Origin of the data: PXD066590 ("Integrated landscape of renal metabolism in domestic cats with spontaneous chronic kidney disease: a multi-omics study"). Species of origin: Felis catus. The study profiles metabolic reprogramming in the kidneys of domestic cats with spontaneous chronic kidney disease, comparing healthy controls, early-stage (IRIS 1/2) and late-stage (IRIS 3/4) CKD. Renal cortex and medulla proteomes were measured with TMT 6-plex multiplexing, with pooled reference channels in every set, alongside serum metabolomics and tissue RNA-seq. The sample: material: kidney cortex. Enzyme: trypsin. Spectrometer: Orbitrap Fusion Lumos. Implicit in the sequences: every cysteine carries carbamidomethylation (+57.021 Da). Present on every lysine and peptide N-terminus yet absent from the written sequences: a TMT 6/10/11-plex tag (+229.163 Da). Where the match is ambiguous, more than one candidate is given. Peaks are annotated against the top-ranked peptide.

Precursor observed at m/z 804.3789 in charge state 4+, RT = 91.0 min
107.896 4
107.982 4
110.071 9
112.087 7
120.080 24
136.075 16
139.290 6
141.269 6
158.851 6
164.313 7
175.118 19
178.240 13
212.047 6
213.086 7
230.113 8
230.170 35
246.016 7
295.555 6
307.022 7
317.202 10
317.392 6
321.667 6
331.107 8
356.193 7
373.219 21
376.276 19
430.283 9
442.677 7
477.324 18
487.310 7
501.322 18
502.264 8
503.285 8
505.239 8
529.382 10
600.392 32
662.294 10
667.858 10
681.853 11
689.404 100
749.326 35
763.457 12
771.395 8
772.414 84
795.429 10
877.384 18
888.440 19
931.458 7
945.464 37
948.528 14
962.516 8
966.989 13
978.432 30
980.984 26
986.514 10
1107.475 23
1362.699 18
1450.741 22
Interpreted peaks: y1 at 175.118, y3 at 373.219, y4 at 502.264, y5 at 662.294, y6 at 749.326, y7 at 877.384, y8 at 978.432, y9 at 1107.475, b1 at 317.202, b2 at 430.283, b3 at 501.322, b4 at 600.392, b5 at 763.457, b7 at 948.528, b11 at 1362.699, b11++ at 681.853, b15++ at 888.440, b16++ at 945.464, b17++ at 980.984, y3-NH3 at 356.193, internal-TQ at 230.113, Imm-H at 110.071, Imm-R-NH3 at 112.087, Imm-F at 120.080, Imm-Y at 136.075, intact tag at 230.170
Best candidate: SIAVYGQYGGHPCVGNAFETQSCEPTR (0.99)
Chemical formula: C135[13C]4H209N38[15N]O45S2
Theoretical neutral mass: 3213.4811 Da
Share of listed intensity explained: 51%
Cleavages seen: 18 of 26
Organism: Felis catus